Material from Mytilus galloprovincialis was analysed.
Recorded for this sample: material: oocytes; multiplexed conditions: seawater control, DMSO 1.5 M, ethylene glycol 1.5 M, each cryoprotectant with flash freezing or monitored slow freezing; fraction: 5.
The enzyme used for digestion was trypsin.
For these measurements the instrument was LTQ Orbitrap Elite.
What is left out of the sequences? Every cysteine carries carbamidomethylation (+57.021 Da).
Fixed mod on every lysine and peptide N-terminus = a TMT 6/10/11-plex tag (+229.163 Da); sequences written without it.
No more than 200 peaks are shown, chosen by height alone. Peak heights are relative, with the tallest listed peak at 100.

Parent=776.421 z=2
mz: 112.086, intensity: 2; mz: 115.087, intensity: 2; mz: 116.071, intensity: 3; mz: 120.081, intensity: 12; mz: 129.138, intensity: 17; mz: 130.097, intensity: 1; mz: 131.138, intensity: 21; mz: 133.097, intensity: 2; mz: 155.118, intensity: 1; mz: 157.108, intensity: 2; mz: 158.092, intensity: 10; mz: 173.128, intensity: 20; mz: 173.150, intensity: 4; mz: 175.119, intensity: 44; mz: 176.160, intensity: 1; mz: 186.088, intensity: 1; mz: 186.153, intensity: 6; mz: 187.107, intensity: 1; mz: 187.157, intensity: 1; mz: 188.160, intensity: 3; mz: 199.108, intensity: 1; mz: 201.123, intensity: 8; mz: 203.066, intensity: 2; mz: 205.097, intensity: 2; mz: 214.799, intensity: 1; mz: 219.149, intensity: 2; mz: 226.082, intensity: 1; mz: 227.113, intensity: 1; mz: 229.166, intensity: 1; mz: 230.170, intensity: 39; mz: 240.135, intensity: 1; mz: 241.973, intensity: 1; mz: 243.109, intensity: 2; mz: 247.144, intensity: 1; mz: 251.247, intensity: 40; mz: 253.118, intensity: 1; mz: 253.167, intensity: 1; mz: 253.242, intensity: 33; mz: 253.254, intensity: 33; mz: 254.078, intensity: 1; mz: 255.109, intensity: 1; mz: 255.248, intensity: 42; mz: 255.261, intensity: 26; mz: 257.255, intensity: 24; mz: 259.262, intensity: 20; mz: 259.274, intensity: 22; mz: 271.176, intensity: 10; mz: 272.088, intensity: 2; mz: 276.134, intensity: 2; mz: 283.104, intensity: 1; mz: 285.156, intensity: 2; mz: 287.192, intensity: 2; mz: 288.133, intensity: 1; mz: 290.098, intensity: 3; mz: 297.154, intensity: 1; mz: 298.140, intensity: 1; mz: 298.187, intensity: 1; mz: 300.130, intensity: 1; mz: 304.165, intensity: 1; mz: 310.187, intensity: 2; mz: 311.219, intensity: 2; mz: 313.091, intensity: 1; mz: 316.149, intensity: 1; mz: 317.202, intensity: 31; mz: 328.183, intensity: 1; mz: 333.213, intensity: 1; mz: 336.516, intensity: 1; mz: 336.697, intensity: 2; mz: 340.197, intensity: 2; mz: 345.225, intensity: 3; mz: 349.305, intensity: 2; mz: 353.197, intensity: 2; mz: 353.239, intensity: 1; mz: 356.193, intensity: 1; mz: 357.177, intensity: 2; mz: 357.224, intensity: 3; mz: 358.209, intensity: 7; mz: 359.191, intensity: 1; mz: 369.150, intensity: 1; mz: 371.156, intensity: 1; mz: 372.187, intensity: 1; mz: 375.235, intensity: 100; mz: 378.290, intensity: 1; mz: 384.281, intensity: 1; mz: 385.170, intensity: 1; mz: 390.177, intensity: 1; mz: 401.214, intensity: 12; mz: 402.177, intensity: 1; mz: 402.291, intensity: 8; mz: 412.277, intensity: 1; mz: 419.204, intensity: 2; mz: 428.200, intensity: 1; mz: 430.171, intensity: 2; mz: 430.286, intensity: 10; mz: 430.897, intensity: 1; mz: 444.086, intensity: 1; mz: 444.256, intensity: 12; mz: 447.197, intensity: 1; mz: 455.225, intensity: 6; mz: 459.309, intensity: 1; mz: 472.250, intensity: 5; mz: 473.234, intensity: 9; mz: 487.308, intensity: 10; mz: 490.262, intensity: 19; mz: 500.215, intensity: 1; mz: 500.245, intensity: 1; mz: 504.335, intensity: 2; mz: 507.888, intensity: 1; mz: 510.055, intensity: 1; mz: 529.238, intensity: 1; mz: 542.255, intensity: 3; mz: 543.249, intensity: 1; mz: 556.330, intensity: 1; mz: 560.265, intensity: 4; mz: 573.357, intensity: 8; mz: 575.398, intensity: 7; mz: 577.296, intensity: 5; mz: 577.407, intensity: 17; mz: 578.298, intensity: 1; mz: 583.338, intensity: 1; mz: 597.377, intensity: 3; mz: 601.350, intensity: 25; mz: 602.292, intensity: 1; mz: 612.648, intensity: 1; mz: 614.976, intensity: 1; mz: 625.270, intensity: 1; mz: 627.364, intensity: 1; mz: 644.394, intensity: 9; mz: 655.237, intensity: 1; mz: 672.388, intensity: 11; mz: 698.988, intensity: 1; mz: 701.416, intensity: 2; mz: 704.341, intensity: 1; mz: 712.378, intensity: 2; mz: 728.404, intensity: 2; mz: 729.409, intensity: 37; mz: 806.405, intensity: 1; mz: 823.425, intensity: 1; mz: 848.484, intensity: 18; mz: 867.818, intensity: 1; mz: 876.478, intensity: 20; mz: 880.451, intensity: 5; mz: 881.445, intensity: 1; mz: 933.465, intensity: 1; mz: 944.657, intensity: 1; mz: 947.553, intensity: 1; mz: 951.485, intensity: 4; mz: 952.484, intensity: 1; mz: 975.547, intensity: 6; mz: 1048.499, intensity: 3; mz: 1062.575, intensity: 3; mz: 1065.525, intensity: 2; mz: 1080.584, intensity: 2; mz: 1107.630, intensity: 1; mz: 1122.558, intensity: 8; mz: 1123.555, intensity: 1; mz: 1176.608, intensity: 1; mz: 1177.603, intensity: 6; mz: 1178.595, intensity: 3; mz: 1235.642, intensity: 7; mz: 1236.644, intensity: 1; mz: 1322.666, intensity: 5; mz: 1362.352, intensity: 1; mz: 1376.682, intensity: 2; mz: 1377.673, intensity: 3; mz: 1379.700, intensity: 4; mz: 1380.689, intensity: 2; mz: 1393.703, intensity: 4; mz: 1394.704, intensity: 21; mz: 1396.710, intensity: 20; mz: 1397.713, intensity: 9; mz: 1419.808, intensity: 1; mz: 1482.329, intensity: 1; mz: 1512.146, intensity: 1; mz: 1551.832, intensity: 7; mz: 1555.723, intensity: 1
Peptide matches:
#1 SLGNAGFVSN(deam)SIR (0.99)
Mods: deamidation on N10; Formula: C64[13C]4H111N18[15N]O22; Explained intensity: 56%; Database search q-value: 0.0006; Measured neutral mass: 1550.827 Da; Order taken from the database: S11-I12
Fragment ions: {"375.235": "y_3", "175.119": "y_1", "230.170": "whole tag", "729.409": "b_6", "317.202": "b_1", "601.350": "b_4", "131.138": "reporter", "876.478": "b_7", "173.128": "int. SI-CO", "490.262": "y_4", "848.484": "a_7", "129.138": "reporter", "120.081": "imm(F)", "672.388": "b_5", "487.308": "b_3", "158.092": "y_1-NH3", "430.286": "b_2", "271.176": "y_2-NH3", "473.234": "y_4-NH3", "644.394": "a_5", "201.123": "int. SI", "1122.558": "y_11", "573.357": "a_4", "402.291": "a_2", "1551.832": "precursor", "1235.642": "y_12", "358.209": "y_3-NH3", "1177.603": "b_10", "975.547": "b_8", "472.250": "y_4-H2O", "880.451": "y_8", "577.296": "y_5", "560.265": "y_5-NH3", "951.485": "y_9", "357.224": "y_3-H2O", "290.098": "int. SN(deam)S", "1062.575": "b_9", "1048.499": "y_10-NH3", "712.378": "b_6-NH3", "203.066": "int. SN(deam)", "243.109": "int. GNA", "1065.525": "y_10", "219.149": "int. FV-CO", "285.156": "int. LGN", "272.088": "int. SN(deam)S-H2O", "112.086": "imm(R-NH3)", "205.097": "int. GF", "157.108": "y_1-H2O", "276.134": "int. AGF", "701.416": "a_6", "186.088": "int. NA", "300.130": "int. GNAG", "459.309": "a_3", "390.177": "int. NAGF", "298.140": "int. N(deam)SI-H2O", "1123.555": "y_11 M+1", "583.338": "b_4-H2O", "947.553": "a_8", "412.277": "b_2-H2O", "247.144": "int. FV", "952.484": "y_9 M+1", "316.149": "int. N(deam)SI", "356.193": "int. LGNA", "823.425": "y_7", "806.405": "y_7-NH3", "304.165": "int. GFV", "187.107": "int. VS", "1236.644": "y_12 M+1", "578.298": "y_5 M+1"}